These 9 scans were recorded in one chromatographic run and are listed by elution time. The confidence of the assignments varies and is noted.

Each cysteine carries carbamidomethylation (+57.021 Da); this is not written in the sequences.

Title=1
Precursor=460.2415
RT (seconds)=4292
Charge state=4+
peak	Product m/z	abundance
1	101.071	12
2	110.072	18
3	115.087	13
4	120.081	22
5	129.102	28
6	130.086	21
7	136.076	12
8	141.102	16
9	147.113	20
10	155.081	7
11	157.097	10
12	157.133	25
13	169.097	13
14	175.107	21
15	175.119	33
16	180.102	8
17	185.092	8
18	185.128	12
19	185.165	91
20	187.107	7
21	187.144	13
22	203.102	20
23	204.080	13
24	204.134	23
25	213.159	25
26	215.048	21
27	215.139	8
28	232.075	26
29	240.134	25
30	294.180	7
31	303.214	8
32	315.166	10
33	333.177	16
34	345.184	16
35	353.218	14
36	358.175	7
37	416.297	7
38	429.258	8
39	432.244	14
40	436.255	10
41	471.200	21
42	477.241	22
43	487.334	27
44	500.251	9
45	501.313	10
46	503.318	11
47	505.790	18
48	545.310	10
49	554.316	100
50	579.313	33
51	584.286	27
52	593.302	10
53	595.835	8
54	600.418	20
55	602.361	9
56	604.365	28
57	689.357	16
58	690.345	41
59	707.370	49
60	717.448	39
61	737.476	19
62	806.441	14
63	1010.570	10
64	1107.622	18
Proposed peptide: ACPAALM(ox)PGSEHLALKR
Confidence: 99%
Identified fragments: 110.072 [H immonium] | 175.119 [y1] | 204.080 [a2] | 232.075 [b2] | 240.134 [internal PAA] | 303.214 [y2] | 353.218 [internal PAAL] | 416.297 [y3] | 471.200 [b5] | 487.334 [y4] | 500.251 [internal PAALM(ox)] | 505.790 [y9++] | 545.310 [y10-H2O++] | 554.316 [y10++] | 584.286 [b6] | 600.418 [y5] | 737.476 [y6] | 1010.570 [y9] | 1107.622 [y10]

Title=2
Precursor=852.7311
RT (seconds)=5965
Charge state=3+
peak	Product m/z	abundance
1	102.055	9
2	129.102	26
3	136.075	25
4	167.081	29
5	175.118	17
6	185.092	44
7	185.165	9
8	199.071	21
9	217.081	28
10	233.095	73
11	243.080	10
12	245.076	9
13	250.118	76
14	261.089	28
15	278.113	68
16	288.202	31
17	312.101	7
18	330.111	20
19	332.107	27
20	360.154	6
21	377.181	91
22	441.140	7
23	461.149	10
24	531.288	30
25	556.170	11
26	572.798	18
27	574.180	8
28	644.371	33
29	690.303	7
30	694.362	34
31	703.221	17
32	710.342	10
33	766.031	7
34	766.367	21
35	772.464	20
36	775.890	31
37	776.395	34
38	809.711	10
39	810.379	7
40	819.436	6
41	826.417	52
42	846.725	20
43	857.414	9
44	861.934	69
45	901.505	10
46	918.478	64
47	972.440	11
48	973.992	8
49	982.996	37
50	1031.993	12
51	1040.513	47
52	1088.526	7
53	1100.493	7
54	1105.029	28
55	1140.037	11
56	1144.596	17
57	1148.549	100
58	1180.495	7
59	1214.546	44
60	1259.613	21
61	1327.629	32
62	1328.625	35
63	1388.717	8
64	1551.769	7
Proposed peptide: not identified

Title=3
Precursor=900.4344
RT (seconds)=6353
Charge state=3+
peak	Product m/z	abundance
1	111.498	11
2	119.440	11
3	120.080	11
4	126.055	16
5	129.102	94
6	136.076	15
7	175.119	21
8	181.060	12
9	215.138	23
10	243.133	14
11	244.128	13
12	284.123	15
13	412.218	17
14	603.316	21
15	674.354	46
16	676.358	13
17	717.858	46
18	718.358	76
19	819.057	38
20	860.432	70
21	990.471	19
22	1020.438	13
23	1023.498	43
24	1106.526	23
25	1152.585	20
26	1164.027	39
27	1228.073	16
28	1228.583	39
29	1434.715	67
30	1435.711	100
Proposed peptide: IEKDTMGEMQ(deam)VPADKYWAAQTQR via the M+2 peak
Confidence: 60%
Not ruled out: IEKDTMGEMQVPADKYWAAQTQR via the M+3 peak 30%
Identified fragments for the first candidate: 136.076 [Y immonium] | 175.119 [y1] | 215.138 [a2] | 243.133 [b2] | 244.128 [internal KD] | 284.123 [internal PAD] | 412.218 [internal PADK] | 603.316 [y5] | 674.354 [y6] | 717.858 [y12++] | 718.358 [y12++ iso1] | 860.432 [y7] | 990.471 [y17++] | 1023.498 [y8] | 1106.526 [y19++] | 1164.027 [y20++] | 1228.073 [y21++] | 1228.583 [y21++ iso1] | 1434.715 [y12] | 1435.711 [y12 iso1]

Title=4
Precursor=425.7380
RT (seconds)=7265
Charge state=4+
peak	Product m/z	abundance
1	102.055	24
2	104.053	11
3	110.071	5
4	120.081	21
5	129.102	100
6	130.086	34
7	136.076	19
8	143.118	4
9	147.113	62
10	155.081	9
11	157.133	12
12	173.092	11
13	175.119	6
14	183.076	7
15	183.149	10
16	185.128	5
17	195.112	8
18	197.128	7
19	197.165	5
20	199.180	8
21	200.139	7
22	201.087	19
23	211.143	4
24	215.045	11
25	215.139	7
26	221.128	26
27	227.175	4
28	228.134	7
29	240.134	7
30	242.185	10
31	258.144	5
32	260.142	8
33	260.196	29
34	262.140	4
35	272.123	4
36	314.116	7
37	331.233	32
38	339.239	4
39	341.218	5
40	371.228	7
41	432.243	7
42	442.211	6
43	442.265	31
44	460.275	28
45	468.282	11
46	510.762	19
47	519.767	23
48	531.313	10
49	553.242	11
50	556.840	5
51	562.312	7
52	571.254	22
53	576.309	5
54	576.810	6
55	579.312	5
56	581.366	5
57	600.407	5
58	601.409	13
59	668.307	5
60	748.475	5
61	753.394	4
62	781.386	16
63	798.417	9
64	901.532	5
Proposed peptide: EAMKEPIKE(me)IGEALK
Confidence: 30%
Not ruled out: EAMKEPIKEIGE(me)ALK 30%; EAMKEPIK(me)EIGEALK 15%; another sequence or form 25%
Identified fragments for the first candidate: 102.055 [a1] | 104.053 [M immonium] | 129.102 [y1-H2O] | 130.086 [y1-NH3] | 147.113 [y1] | 157.133 [internal AL-CO] | 173.092 [a2] | 183.076 [b2-H2O] | 183.149 [internal PI-CO] | 185.128 [internal AL] | 201.087 [b2] | 211.143 [internal PI] | 240.134 [internal KE-H2O] | 242.185 [y2-H2O] | 258.144 [internal KE] | 260.142 [internal MK] | 260.196 [y2] | 314.116 [b3-H2O] | 331.233 [y3] | 339.239 [internal PIK] | 371.228 [y10+++] | 442.211 [b4-H2O] | 442.265 [y4-H2O] | 460.275 [y4] | 468.282 [internal KEPI] | 571.254 [b5-H2O] | 668.307 [b6-H2O] | 781.386 [b7-H2O] | 901.532 [y8]

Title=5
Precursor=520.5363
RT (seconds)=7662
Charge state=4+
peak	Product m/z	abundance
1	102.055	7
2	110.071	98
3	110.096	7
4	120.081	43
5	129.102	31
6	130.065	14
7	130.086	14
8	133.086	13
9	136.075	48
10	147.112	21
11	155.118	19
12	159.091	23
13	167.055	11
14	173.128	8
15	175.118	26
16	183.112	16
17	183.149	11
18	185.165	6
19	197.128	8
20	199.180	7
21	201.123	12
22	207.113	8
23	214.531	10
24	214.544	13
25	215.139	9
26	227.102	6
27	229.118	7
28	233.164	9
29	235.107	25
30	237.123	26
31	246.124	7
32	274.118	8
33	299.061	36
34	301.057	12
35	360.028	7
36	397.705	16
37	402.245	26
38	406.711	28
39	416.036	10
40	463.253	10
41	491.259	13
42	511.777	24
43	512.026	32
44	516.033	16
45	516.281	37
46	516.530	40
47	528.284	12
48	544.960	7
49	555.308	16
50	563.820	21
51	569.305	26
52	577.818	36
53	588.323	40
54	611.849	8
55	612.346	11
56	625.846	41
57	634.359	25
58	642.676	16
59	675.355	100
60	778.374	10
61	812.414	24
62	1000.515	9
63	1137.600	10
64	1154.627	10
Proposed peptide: unassigned

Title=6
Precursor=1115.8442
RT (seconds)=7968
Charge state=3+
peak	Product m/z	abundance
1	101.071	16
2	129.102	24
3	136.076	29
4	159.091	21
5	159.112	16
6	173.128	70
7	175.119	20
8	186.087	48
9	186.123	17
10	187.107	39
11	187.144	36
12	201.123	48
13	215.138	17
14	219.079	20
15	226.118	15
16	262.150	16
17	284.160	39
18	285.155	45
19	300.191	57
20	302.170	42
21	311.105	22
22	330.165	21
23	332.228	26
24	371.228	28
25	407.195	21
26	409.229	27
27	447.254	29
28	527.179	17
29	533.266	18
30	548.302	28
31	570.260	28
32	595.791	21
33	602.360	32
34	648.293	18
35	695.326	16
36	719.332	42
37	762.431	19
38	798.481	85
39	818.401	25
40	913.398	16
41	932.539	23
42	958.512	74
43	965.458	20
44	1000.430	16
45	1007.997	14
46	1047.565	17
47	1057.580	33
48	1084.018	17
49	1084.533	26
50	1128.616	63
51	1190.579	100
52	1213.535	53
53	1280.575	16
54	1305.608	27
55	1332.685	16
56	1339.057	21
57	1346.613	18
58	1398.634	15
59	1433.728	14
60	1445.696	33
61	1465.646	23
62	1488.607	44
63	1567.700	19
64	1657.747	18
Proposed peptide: NVAMHAAAM(ox)SPSTLSYQDFDPQFVADETAGR via the M+2 peak
Confidence: 85%
Not ruled out: another sequence or form 15%
Identified fragments: 101.071 [Q immonium] | 136.076 [Y immonium] | 175.119 [y1] | 186.123 [a2] | 284.160 [internal STL-H2O] | 285.155 [b3] | 302.170 [internal STL] | 533.266 [y5] | 595.791 [y11++] | 648.293 [y6] | 695.326 [b7] | 719.332 [y7] | 818.401 [y8] | 913.398 [b9] | 965.458 [y9] | 1000.430 [b10] | 1190.579 [y11] | 1280.575 [y23-H2O++] | 1305.608 [y12] | 1398.634 [b14] | 1567.700 [y14]

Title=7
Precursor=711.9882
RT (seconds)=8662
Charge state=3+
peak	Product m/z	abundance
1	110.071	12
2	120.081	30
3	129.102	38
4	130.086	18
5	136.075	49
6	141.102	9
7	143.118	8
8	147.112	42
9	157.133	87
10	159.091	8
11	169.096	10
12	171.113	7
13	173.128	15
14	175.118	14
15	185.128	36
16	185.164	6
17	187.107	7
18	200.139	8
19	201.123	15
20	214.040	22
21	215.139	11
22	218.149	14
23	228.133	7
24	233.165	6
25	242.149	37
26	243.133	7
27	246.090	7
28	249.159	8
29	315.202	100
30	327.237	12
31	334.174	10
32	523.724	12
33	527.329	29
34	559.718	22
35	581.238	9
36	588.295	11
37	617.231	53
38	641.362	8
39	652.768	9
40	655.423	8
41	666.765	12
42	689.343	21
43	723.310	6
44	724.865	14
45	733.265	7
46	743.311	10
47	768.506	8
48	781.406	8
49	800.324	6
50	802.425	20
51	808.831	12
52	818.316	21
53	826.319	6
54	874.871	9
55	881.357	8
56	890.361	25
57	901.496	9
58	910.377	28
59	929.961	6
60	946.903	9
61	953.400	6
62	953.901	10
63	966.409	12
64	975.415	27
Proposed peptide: ALGLYMNMADDVLTTGDPAK with a calcium ion in place of two protons (+37.947 Da); the site is not settled
Confidence: 90%
Identified fragments: 129.102 [y1-H2O] | 130.086 [y1-NH3] | 136.075 [Y immonium] | 141.102 [internal PA-CO] | 143.118 [internal LG-CO] | 147.112 [y1] | 157.133 [a2] | 169.096 [internal PA] | 171.113 [internal LG] | 185.128 [b2] | 200.139 [y2-H2O] | 201.123 [y2-NH3] | 215.139 [internal LT] | 218.149 [y2] | 242.149 [b3] | 246.090 [internal MN] | 315.202 [y3] | 334.174 [internal GLY] | 588.295 [y6] | 689.343 [y7] | 743.311 [y14++] | 800.324 [y15-NH3++] | 802.425 [y8] | 808.831 [y15++] | 881.357 [y16-H2O++] | 890.361 [y16++] | 901.496 [y9] | 946.903 [y17++] | 966.409 [y18-H2O++] | 975.415 [y18++]

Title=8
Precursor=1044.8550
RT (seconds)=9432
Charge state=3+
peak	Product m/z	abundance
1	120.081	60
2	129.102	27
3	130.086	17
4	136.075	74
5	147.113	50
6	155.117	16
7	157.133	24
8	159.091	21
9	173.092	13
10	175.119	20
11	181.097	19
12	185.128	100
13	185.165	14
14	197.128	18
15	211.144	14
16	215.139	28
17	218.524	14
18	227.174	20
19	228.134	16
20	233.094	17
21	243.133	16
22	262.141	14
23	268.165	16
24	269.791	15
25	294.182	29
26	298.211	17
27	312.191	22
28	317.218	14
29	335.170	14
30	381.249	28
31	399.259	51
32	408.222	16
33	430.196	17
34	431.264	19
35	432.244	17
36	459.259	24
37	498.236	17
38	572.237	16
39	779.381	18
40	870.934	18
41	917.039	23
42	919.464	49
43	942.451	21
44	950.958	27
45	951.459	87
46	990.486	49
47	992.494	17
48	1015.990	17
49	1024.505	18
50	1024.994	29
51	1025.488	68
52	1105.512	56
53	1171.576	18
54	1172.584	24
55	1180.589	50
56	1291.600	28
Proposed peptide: no reliable match

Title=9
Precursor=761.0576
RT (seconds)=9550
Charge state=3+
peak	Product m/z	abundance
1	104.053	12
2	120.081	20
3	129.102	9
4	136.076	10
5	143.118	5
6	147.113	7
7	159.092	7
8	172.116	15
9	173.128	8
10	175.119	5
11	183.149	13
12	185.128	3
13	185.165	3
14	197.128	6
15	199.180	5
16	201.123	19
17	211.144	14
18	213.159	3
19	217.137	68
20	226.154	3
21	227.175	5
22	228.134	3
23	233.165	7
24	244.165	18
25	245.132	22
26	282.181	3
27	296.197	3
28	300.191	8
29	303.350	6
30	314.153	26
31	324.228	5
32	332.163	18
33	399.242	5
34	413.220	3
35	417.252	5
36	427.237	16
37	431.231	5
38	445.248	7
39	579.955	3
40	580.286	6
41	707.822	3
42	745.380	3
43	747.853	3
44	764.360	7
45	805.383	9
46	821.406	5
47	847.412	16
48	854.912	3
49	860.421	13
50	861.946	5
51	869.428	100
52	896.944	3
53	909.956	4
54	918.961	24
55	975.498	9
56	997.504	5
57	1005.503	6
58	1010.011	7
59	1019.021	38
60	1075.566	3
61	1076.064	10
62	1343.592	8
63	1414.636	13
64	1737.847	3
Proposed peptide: MLSIVPLLAGGGLFETGAGGSAPK with a calcium ion in place of two protons (+37.947 Da); the site is not settled
Confidence: 40%
Not ruled out: another sequence or form 60%
Identified fragments: 104.053 [M immonium] | 120.081 [F immonium] | 129.102 [y1-H2O] | 147.113 [y1] | 173.128 [internal LS-CO] | 183.149 [internal PL-CO] | 185.128 [internal LA] | 185.165 [internal IV-CO] | 197.128 [internal VP] | 199.180 [internal LL-CO] | 201.123 [internal LS] | 211.144 [internal PL] | 213.159 [internal IV] | 217.137 [a2] | 226.154 [y2-H2O] | 227.175 [internal LL] | 228.134 [internal GGL] | 244.165 [y2] | 245.132 [b2] | 282.181 [internal SIV-H2O] | 300.191 [internal SIV] | 314.153 [b3-H2O] | 324.228 [internal PLL] | 332.163 [b3] | 417.252 [a4] | 427.237 [b4-H2O] | 445.248 [b4] | 707.822 [y16++] | 745.380 [y9] | 764.360 [y17++] | 860.421 [y19-H2O++] | 869.428 [y19++] | 909.956 [y20-H2O++] | 918.961 [y20++] | 975.498 [y21++] | 1010.011 [y22-H2O++] | 1019.021 [y22++] | 1075.566 [y23++] | 1343.592 [y15] | 1414.636 [y16] | 1737.847 [y19]

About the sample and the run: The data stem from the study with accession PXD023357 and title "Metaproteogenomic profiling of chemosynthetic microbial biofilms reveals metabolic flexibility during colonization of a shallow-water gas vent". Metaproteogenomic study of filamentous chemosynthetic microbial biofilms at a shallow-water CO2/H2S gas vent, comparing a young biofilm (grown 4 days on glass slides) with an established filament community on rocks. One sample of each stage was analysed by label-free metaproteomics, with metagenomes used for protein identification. The sample: organism: microbial mat metagenome (Epsilon- and Gammaproteobacteria); material: filamentous microbial biofilm; setting: shallow-water marine gas vent, about 3 m depth; extract: total protein, Laemmli buffer and urea, in-gel trypsin digest; method: label-free nanoLC-MS/MS, C18, Q Exactive HF, data-dependent acquisition. The protease used was trypsin.